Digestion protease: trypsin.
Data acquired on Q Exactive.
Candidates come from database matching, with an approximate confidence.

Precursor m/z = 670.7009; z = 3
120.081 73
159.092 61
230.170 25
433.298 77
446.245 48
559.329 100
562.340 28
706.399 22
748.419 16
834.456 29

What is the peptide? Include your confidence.
(tmt)-TDIFQTVDLWEGK(tmt)
P(correct): 99%

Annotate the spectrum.
ion	m/z
immonium F	120.081
immonium W	159.092
tag ion	230.170
y2	433.298
b2	446.245
b3	559.329
y3	562.340
b4	706.399
y4	748.419
b5	834.456

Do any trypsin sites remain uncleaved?
Missed cleavages: none.

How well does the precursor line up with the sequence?
m/z (calc) = 670.7031; error = -3.3 ppm.

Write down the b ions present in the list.
b2, b3, b4 and b5.